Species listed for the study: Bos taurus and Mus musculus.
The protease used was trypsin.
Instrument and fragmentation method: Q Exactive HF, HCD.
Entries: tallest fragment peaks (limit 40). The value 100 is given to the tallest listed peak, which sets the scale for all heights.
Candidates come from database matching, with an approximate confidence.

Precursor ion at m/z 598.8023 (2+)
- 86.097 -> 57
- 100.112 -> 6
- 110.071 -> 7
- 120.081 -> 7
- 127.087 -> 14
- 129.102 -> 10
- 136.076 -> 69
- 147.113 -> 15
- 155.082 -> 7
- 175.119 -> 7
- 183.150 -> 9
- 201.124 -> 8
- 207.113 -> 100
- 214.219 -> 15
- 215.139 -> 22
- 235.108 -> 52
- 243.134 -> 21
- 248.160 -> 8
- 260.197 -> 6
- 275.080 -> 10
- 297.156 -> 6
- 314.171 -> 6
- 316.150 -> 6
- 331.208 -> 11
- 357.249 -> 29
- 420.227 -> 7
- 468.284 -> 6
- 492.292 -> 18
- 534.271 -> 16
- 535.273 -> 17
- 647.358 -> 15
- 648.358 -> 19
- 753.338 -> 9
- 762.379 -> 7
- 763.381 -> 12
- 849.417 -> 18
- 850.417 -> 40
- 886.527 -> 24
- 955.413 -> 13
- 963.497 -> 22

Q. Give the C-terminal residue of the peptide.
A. Lysine (K).

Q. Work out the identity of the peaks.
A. 86.097 is imm. L/I; 129.102 is y1-H2O; 136.076 is imm. Y; 147.113 is y1; 201.124 is LS internal; 207.113 is a2; 235.108 is b2; 260.197 is y2; 275.080 is GGC(+57.02) internal; 316.150 is LSD internal; 420.227 is y3; 534.271 is y5; 647.358 is y6; 762.379 is y7; 849.417 is y8

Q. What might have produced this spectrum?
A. AYLSDLGGC(+57.02)IK
Assignment confidence: very strong, 99%
Other contenders: none in contention

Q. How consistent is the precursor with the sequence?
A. Compared with the calculated m/z (598.8026), the error amounts to -0.6 ppm.

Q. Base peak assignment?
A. The ion a2 gives the peak at m/z 207.113; it corresponds to the first 2 residues (AY), charge 1+, minus CO.

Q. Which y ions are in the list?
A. y1, y2, y3, y5, y6, y7 and y8.

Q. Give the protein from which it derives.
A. Aldehyde dehydrogenase 1A1 (Aldh1a1, P24549, Mus musculus), residues 118 to 128.